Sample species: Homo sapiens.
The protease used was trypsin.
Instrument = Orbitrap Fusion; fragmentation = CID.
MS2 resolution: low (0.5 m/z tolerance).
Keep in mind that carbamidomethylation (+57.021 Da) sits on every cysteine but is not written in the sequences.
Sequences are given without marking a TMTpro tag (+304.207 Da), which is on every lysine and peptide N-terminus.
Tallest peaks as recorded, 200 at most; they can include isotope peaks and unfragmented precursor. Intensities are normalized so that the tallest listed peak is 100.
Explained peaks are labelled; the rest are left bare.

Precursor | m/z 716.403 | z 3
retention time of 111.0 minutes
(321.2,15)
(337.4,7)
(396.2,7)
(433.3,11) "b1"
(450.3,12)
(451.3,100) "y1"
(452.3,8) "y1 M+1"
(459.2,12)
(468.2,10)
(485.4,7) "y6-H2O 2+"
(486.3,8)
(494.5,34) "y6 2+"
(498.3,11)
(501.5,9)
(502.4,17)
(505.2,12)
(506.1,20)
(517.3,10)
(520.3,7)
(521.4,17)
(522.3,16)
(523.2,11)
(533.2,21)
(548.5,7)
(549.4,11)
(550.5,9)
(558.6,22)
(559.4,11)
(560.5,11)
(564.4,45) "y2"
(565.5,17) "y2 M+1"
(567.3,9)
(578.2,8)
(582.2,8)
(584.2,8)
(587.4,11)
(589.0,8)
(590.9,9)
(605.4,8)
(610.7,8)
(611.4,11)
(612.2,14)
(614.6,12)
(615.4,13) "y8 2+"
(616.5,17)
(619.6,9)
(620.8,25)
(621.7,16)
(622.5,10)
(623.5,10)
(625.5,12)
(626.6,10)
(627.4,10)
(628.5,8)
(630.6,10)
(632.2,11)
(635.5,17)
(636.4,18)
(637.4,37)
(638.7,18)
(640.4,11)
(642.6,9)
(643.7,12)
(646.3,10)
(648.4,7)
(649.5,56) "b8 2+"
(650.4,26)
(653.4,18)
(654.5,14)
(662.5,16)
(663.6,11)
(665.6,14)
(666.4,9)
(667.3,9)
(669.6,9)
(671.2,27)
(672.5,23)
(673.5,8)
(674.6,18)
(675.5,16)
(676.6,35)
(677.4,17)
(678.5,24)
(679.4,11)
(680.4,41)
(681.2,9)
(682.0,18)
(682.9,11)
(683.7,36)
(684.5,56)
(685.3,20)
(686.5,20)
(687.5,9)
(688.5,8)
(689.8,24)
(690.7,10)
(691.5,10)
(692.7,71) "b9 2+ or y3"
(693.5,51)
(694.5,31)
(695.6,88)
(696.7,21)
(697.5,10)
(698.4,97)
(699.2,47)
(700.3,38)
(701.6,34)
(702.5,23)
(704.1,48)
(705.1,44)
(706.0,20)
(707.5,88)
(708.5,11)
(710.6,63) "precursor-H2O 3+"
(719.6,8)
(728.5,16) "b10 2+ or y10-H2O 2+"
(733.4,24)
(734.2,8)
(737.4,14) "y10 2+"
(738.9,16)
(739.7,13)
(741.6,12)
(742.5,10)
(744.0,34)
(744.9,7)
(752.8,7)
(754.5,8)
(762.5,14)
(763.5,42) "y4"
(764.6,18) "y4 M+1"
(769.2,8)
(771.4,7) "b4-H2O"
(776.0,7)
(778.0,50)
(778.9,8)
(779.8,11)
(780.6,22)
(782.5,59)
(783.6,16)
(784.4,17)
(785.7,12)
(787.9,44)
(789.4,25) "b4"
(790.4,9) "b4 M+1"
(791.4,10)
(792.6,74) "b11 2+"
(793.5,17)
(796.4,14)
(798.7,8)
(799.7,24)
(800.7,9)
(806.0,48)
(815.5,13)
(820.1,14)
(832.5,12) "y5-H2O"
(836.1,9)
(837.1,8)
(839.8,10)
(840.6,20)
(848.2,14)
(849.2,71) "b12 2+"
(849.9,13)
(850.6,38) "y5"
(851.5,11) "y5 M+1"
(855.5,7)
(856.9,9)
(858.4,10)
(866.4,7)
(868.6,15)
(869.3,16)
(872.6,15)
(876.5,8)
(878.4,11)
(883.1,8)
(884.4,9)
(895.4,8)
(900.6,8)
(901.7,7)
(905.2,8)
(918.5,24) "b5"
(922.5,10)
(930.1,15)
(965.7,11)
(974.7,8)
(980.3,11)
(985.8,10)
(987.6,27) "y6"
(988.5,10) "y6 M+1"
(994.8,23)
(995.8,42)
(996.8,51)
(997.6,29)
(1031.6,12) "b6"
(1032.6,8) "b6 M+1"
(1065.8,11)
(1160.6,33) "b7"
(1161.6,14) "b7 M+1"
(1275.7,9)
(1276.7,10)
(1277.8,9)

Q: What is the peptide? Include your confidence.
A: QLQDEIEHSAQLK 99%